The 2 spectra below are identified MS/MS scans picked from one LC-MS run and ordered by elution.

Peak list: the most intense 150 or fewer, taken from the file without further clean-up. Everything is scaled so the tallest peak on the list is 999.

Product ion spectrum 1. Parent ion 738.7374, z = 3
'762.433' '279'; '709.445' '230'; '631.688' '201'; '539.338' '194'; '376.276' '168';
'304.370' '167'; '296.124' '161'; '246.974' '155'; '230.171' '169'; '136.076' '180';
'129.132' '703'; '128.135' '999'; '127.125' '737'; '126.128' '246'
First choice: [TMT6plex]-VFANTPDTAC[Carbamidomethyl]VVGLYK[TMT6plex] via the M+1 peak
Confidence: strong
Matched peaks: 126.128 tag reporter | 127.125 tag reporter | 128.135 tag reporter | 129.132 tag reporter | 136.076 Y immonium | 230.171 cleaved tag | 376.276 y1 | 539.338 y2 | 709.445 y4 | 762.433 b5

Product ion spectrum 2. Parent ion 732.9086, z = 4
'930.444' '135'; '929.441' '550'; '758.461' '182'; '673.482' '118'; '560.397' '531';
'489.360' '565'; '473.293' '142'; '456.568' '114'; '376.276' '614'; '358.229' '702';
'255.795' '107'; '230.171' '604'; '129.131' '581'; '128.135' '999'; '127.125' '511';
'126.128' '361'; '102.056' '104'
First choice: [TMT6plex]-QPTEEDPDEGIK[TMT6plex]DIVEIALK[TMT6plex] via the M+2 peak
Confidence: strong
Matched peaks: 102.056 E immonium | 126.128 tag reporter | 127.125 tag reporter | 128.135 tag reporter | 129.131 tag reporter | 230.171 cleaved tag | 358.229 b1 | 376.276 y1 | 473.293 K[TMT6plex]D internal | 489.360 y2 | 560.397 y3 | 673.482 y4 | 929.441 b6 | 930.444 b6 M+1

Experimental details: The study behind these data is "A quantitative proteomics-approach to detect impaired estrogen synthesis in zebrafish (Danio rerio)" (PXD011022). The material is from Danio rerio. Recorded for this sample: material: testis; time: 21 days exposure. The digestion used trypsin. Acquired on Q Exactive.